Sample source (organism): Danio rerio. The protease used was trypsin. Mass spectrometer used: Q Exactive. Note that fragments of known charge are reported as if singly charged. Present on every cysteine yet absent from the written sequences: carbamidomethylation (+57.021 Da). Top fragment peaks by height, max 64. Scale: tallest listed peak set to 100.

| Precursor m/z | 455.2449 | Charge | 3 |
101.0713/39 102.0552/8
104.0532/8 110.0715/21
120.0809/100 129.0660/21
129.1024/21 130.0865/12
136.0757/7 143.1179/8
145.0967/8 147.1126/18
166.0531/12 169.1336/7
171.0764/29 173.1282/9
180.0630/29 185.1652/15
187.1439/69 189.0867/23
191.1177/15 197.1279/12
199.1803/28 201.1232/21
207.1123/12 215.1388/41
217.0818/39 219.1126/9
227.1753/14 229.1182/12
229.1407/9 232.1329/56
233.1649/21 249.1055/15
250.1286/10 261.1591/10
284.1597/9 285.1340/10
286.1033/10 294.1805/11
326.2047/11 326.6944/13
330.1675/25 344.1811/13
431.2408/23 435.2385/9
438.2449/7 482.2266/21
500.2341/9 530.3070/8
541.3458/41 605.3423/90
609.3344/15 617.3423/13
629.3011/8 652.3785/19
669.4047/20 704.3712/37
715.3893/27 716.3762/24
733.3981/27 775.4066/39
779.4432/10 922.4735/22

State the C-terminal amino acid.
Methionine, written M.

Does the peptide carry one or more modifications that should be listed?
Yes, specifically oxidation on M12.

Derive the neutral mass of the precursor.
1362.713 Da, found by subtracting 1.00728 from the m/z and multiplying the difference by 3.

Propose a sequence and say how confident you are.
TLESSIQGLRIM(ox)
Certainty: very strong

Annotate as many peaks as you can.
166.05 y1, 435.24 y3, 605.34 y5, 733.40 y6, 215.14 b2, 344.18 b3, 530.31 y4-H2O, 541.35 y5-CH4SO, 669.40 y6-CH4SO, 716.38 y6-NH3, 197.13 b2-H2O, 500.23 b5-H2O, 187.14 a2, 330.17 int. LES, 101.07 immonium Q, 102.06 immonium E, 104.05 immonium M

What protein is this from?
Actin-related protein 2/3 complex subunit (arpc1a, Q7ZUQ0), residues 359 to 370.

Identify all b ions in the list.
b2 and b3.

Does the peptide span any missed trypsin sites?
Missed sites: 1, after R10.

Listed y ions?
y1, y3, y5 and y6.